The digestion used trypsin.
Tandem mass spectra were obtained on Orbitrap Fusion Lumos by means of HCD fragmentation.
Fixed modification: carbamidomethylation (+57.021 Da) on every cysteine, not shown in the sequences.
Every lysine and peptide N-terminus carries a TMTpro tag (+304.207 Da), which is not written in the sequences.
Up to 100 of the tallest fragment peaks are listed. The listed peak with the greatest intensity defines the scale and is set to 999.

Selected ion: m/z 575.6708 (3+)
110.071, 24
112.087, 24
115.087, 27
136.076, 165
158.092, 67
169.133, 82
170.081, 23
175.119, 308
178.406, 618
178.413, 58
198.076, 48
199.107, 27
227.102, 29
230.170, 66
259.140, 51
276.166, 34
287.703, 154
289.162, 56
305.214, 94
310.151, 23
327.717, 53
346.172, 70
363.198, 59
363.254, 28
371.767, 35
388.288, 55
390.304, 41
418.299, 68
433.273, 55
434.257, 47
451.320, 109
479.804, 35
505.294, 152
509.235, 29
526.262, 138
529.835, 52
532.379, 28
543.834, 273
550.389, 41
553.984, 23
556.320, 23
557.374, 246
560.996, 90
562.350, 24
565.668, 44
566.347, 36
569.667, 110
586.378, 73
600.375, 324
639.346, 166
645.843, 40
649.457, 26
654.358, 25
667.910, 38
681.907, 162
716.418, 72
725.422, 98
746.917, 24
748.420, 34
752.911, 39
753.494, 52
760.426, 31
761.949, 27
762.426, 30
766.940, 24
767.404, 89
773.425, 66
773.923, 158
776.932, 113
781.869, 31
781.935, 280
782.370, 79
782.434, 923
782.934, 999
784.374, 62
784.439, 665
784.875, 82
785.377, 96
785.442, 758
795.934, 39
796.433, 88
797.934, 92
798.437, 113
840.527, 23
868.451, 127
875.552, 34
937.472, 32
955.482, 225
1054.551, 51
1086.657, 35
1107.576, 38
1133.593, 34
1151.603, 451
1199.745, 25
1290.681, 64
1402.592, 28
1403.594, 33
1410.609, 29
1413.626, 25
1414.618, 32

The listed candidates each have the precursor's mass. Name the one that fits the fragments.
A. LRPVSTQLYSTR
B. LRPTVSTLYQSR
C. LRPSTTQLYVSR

A
The b and y ion matches total 20 for A, 8 for B and 6 for C.

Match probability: 99%
Assigned peaks: 112.087 immonium R-NH3, 136.076 immonium Y, 158.092 y1-NH3, 175.119 y1, 259.140 y2-NH3, 276.166 y2, 287.703 b2^2, 305.214 cleaved tag, 327.717 b3-NH3^2, 346.172 y3-NH3, 363.198 y3, 390.304 a1, 418.299 b1, 479.804 b6^2, 509.235 y4-NH3, 526.262 y4, 543.834 b7^2, 557.374 b2-NH3, 569.667 p-H2O^3, 600.375 b8^2, 639.346 y5, 645.843 y11-NH3^2, 654.358 y11^2, 681.907 b9^2, 716.418 b10-H2O^2, 725.422 b10^2, 753.494 b4-NH3, 766.940 b11-H2O^2, 767.404 y6, 840.527 b5-NH3, 868.451 y7, 937.472 y8-H2O, 955.482 y8, 1054.551 y9, 1086.657 b7, 1133.593 y10-H2O, 1151.603 y10, 1199.745 b8, 1290.681 y11-NH3